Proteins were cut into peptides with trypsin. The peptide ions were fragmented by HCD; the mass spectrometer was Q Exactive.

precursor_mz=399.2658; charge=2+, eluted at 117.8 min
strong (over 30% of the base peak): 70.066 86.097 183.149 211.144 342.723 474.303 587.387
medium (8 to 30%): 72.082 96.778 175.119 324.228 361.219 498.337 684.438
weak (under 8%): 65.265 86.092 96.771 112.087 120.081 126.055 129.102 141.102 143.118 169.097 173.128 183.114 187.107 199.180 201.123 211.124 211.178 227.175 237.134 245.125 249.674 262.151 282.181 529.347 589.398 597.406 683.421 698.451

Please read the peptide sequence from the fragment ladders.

Precursor neutral mass is 796.517 Da (m/z 399.2658, charge state 2+).

y series, reading in from the C-terminus, initial value water plus a proton (19.018):
y1 175.119: +156.101 = R
y2 262.151: +87.032 = S
y3 361.219: +99.068 = V
y4 474.303: +113.084 = L/I
y5 587.387: +113.084 = L/I
y6 684.438: +97.051 = P
Interval from the last y ion to the full peptide (MH+): 113.09 = L/I

b series | from N-terminus | start H+ (1.007):
b2 211.144: +210.137 = tentatively L/I + P, order unknown
b3 324.228: +113.084 = L/I

The sequence assigned to this spectrum is LPLLVSR, and its computed mass is 796.517 Da. These steps cannot tell L from I.

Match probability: 0.99
Ions assigned:
y6(2+): 342.723
imm. P: 70.066
y4: 474.303
imm. L/I: 86.097
a2: 183.149
y5: 587.387
b2: 211.144
y6: 684.438
y3: 361.219
imm. V: 72.082
b3: 324.228
y1: 175.119
y2: 262.151
int VS-H2O: 169.097
int LL-CO: 199.180
y2-NH3: 245.125
int LL: 227.175
int VS: 187.107
imm. R-NH3: 112.087